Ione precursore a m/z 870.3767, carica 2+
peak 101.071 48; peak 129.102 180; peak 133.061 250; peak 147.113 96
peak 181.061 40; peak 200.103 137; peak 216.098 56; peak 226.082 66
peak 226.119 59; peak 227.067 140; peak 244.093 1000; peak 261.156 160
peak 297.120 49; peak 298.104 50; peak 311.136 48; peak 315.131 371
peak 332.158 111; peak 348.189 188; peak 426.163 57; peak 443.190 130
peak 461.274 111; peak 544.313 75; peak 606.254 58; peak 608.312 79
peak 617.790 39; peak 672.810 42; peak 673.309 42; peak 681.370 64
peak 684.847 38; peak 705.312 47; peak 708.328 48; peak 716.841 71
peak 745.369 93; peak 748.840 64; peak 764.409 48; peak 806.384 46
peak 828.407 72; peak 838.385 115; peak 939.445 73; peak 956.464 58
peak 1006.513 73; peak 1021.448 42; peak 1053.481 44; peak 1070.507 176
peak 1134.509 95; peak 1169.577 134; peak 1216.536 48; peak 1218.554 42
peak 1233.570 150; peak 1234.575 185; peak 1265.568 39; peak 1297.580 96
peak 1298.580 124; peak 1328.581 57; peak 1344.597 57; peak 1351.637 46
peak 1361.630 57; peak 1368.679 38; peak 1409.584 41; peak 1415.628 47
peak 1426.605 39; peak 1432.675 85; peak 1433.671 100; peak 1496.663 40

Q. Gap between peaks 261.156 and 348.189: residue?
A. For a gap of 87.033, the match is serine (S), with residue mass 87.032.

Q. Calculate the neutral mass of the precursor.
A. 1738.739 Da. Working: subtract the proton mass 1.00728 from the m/z, then multiply by 2.

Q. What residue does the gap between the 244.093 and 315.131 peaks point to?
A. The gap comes to 71.038. The residue that fits is alanine (A), residue mass 71.037.

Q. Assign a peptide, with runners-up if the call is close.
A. DQAQYNQM[+15.9949]HM[+15.9949]LSNK (prob. 0.99)

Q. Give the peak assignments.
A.
imm Q 101.071
y1-H2O 129.102
y1 147.113
internal QA 200.103
a2 216.098
b2-H2O 226.082
b2-NH3 227.067
b2 244.093
y2 261.156
b3-H2O 297.120
b3-NH3 298.104
b3 315.131
y3 348.189
b4-NH3 426.163
b4 443.190
y4 461.274
y5-CH4SO 544.313
b5 606.254
y5 608.312
y6-CH4SO 681.370
y12-CH4SO^2+ 716.841
y6 745.369
y12^2+ 748.840
y7-CH4SO 828.407
prec-CH4SO^2+ 838.385
y8-CH4SO 956.464
y9-CH4SO 1070.507
y9 1134.509
y10-CH4SO 1233.570
y10-CH4SO isotope 1234.575
y10 1297.580
y10 isotope 1298.580
b11-CH4SO 1328.581
y11-CH4SO 1361.630
y12-CH4SO 1432.675
y12-CH4SO isotope 1433.671
y12 1496.663

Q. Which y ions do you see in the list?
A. y1, y2, y3, y4, y5, y6, y9, y10 and y12.

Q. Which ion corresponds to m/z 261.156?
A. The peak at m/z 261.156 is y2: the last 2 residues (NK), charge 1+.